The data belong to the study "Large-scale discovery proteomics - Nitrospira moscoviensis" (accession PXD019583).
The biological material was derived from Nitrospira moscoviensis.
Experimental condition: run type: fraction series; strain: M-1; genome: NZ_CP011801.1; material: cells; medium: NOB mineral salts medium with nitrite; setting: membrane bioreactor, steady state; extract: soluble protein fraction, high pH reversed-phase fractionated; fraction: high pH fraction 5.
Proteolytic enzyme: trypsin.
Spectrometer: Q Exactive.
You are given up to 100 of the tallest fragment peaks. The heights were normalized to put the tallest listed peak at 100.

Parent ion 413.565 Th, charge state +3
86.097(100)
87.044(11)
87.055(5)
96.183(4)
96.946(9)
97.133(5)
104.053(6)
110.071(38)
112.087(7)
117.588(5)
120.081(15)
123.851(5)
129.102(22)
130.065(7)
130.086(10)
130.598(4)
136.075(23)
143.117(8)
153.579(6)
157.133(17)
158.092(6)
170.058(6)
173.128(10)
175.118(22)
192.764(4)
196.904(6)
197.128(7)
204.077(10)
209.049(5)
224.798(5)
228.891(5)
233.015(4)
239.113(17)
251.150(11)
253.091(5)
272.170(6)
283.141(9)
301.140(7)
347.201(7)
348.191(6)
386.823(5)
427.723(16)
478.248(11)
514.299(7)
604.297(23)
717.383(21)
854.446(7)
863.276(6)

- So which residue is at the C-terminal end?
  Arginine, symbol R.

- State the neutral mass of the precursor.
  1237.673 Da, calculated as (m/z − 1.00728) × 3.

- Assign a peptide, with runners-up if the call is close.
  LAVTHLSLNDR [secure, 99%]

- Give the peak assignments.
  y1 175.118
y5 604.297
y6 717.383
y7 854.446
y7++ 427.723
y8++ 478.248
y1-NH3 158.092
a2 157.133
int(TH) 239.113
int(HL) 251.150
Imm-L/I 86.097
Imm-N 87.055
Imm-H 110.071
Imm-R-NH3 112.087

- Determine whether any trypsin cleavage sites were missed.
  None.

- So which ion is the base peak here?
  The ion Imm-L/I accounts for m/z 86.097: the immonium ion of leucine or isoleucine.

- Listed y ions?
  y1, y5, y6, y7 and y8.